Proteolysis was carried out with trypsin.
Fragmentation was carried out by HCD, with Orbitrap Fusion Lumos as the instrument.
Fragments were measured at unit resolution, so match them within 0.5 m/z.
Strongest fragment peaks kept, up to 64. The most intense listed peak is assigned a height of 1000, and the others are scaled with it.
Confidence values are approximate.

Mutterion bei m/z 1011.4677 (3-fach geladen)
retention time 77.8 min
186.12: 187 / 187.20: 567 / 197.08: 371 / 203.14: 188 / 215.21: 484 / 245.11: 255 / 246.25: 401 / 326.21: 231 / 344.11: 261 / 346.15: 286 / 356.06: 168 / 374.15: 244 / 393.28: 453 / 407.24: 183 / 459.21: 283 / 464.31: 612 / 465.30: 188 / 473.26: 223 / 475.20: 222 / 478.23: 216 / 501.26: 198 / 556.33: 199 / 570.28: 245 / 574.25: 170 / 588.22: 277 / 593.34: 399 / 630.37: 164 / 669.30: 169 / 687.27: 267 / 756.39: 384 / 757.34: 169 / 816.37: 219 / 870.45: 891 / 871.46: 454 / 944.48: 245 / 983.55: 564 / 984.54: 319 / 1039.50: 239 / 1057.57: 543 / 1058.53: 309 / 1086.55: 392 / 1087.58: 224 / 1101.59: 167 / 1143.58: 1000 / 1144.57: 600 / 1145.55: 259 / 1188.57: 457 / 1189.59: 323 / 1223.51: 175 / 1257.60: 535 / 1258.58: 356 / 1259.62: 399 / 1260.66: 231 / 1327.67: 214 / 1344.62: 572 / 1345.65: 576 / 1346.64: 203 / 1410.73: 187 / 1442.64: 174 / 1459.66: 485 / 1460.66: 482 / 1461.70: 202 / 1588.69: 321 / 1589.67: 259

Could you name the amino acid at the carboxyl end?
Lysine (K).

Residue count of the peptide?
27 residues.

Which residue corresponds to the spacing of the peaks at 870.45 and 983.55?
Gap: 113.10 | Match: leucine or isoleucine (L/I) | Residue mass: 113.08

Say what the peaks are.
246.25 → y2+ +VK
393.28 → y3+ +F
464.31 → y4+ +A
593.34 → y5+ +E
756.39 → y6+ +Y
870.45 → y7+ +N
983.55 → y8+ +I
1086.55 → y9+ +C
1143.58 → y10+ +G
1257.60 → y11+ +N
1344.62 → y12+ +S
1459.66 → y13+ +D
1588.69 → y14+ +E
1223.51 → y22++
215.21 → b2+ +LT
344.11 → b3+ +E
459.21 → b4+ +D
588.22 → b5+ +E
687.27 → b6+ +V
816.37 → b7+ +E
944.48 → b8+ +K
1057.57 → b9+ +L
1188.57 → b10+ +M
1259.62 → b11+ +A
630.37 → b11++
1327.67 → y12-NH3+
1442.64 → y13-NH3+
326.21 → b3-H2O+
570.28 → b5-H2O+
669.30 → b6-H2O+
1039.50 → b9-H2O+
187.20 → a2+
197.08 → y3++ or b2-H2O+
465.30 → y4+ isotope
757.34 → y6+ isotope
871.46 → y7+ isotope
984.54 → y8+ isotope
1058.53 → b9+ isotope
1087.58 → y9+ isotope
1144.57 → y10+ isotope
1189.59 → b10+ isotope
1258.58 → y11+ isotope
1260.66 → b11+ isotope
1460.66 → y13+ isotope
1589.67 → y14+ isotope

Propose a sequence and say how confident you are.
* LTEDEVEKLMAGQEDSNGCINYEAFVK | very strong, 99%

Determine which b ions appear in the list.
b2, b3, b4, b5, b6, b7, b8, b9, b10 and b11.